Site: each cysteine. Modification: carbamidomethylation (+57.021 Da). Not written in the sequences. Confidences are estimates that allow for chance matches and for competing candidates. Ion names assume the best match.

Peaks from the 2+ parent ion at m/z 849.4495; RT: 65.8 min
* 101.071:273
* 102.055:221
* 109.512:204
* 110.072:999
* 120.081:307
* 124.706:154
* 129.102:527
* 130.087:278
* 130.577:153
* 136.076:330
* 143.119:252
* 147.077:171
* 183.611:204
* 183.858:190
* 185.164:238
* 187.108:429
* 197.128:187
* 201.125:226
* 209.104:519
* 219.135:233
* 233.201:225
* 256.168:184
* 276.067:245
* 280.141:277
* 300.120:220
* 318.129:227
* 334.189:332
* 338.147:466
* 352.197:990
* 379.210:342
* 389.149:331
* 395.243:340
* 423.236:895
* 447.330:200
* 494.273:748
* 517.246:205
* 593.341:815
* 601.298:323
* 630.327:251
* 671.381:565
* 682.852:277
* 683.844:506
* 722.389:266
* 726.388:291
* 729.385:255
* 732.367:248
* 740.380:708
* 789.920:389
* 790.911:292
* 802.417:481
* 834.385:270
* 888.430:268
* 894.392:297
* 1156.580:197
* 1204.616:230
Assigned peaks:
- 219.14: y2
- 1204.62: y10
- 352.20: b3
- 423.24: b4
- 494.27: b5
- 593.34: b6
- 722.39: b7
- 683.84: b12++
- 740.38: b13++
- 789.92: b14++
- 102.06: y1-H2O
- 201.13: y2-H2O
- 197.13: b2-H2O
- 334.19: b3-H2O
- 395.24: a4
- 209.10: int HA
- 276.07: int DC
- 280.14: int HAA
- 379.21: int HAAV
- 389.15: int LDC
- 517.25: int KLDC
- 101.07: imm. Q
- 110.07: imm. H
Best hit: LTHAAVEQKLDCLVT
Estimated confidence: very high, 99%
Modifications: only the fixed ones; Chemical formula: C73H124N20O24S; Explained intensity: 53%; Cleavages seen: 8 of 14; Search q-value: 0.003; Measured neutral mass: 1696.884 Da; Peptide ends: one end was not made by the enzyme

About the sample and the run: This one is from Marchantia polymorpha. Peptides were produced with trypsin as the protease. Spectra were recorded on Q Exactive using HCD fragmentation.